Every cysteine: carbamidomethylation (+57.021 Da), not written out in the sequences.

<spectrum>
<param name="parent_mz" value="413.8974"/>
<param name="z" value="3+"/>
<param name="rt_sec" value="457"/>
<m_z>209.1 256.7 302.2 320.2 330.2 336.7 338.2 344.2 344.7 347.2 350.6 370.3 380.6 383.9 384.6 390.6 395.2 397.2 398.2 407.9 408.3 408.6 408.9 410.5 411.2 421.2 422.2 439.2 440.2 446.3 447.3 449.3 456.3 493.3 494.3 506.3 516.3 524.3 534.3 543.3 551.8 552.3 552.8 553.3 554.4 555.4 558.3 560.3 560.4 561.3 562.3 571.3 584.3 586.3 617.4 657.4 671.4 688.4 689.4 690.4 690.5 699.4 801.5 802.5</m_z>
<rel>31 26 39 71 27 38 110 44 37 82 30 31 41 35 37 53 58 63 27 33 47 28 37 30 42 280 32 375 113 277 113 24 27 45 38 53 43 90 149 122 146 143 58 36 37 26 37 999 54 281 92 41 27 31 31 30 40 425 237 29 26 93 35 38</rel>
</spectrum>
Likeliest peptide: HAETIKNVRTA
Estimated confidence: very strong
Lower-ranked matches: none close
PTMs: none
Chemical formula: C52H90N18O17
Monoisotopic mass: 1238.6731 Da
Mass error: -2.2 ppm
Matched intensity: 60%
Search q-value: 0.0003
Neutral mass: 1238.670 Da
Fragment assignments:
* 209.1 = b2
* 320.2 = b3-H2O
* 330.2 = y3-NH3
* 338.2 = b3
* 347.2 = y3
* 421.2 = b4-H2O
* 422.2 = b4-H2O isotope
* 439.2 = b4
* 440.2 = b4 isotope
* 446.3 = y4
* 534.3 = b5-H2O
* 551.8 = y10 2+
* 552.3 = b5
* 560.3 = y5
* 688.4 = y6
* 689.4 = y6 isotope
* 801.5 = y7

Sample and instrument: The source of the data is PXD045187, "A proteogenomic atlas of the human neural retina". Origin (species): Homo sapiens. Sample details: material: neural retina; clinical group: healthy (no visual impairment). For digestion, chymotrypsin was used. Acquired on timsTOF Pro 2. Fragments were measured at unit resolution, so match them within 0.5 m/z.